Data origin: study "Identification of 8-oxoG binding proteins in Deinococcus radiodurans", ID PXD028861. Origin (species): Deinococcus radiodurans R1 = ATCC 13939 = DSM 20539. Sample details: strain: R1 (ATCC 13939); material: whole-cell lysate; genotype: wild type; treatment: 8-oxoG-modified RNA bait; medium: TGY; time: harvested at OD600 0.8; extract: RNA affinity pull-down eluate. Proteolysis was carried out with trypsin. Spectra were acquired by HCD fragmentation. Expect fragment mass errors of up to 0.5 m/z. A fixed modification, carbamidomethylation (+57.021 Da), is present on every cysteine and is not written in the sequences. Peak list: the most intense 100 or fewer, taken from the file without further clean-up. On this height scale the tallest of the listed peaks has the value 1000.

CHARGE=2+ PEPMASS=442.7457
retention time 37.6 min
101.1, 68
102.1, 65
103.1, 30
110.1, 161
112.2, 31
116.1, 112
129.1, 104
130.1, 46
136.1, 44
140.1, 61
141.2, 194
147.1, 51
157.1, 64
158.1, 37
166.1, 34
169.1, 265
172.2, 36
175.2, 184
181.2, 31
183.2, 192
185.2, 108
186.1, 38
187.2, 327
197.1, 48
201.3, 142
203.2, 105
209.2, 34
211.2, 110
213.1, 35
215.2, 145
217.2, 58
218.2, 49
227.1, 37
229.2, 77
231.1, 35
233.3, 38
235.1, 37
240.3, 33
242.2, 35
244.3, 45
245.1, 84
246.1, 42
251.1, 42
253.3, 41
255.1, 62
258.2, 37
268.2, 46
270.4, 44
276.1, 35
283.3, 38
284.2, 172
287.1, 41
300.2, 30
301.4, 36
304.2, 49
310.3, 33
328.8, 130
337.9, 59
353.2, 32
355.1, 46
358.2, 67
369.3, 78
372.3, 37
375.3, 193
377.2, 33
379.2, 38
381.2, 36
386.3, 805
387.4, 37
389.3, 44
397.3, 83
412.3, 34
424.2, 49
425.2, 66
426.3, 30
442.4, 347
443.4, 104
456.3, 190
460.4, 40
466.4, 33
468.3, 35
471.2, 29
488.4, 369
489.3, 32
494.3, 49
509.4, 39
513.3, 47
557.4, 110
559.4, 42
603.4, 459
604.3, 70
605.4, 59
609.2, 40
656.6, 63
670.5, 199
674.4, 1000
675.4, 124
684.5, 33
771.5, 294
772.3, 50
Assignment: LPADIAER
Confidence: near certain, 99%
Precursor error: +0.6 ppm
Bond coverage: 7 of 7
Protein match: Uracil phosphoribosyltransferase (upp, Q9RU32)
Protein's organism: Deinococcus radiodurans
Order taken from the database: none
Annotated peaks:
* 674.4 = y6
* 386.3 = y7++
* 603.4 = y5
* 488.4 = y4
* 771.5 = y7
* 375.3 = y3
* 183.2 = a2
* 175.2 = y1
* 328.8 = y6-H2O++
* 675.4 = y6 M+1
* 211.2 = b2
* 397.3 = b4
* 604.3 = y5 M+1
* 772.3 = y7 M+1
* 304.2 = y2
* 379.2 = b4-H2O
* 489.3 = y4 M+1